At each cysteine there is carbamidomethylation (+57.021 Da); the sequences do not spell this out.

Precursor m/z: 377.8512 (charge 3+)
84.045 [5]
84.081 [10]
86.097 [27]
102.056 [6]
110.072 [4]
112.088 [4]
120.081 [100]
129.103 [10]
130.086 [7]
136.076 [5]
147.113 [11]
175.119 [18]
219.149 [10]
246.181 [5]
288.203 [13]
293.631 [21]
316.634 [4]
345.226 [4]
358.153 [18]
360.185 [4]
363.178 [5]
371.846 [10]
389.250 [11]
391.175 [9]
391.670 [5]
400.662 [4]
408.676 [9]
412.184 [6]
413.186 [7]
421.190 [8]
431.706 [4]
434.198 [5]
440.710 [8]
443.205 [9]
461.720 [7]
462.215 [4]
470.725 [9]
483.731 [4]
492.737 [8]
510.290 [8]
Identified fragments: 84.045 is E-H2O immonium; 86.097 is L/I immonium; 102.056 is E immonium; 112.088 is R-NH3 immonium; 120.081 is F immonium; 175.119 is y1+; 219.149 is a2+; 288.203 is y2+; 371.846 is precursor-H2O+++; 389.250 is y3+; 391.175 is y6-NH3++; 434.198 is y7-H2O++; 443.205 is y7++; 483.731 is y8-H2O++; 492.737 is y8++
Match: FVSLEETIR plus a calcium ion in place of two protons (+37.947 Da), site not determined (confidence 0.90)
Species: Caenorhabditis elegans
Neutral mass: 1130.532 Da

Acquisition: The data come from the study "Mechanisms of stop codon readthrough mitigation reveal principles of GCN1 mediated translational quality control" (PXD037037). Species listed for the study: Caenorhabditis elegans and Homo sapiens. Enzymatic digestion was performed using trypsin. Spectra were acquired by HCD fragmentation; the instrument was Q Exactive HF.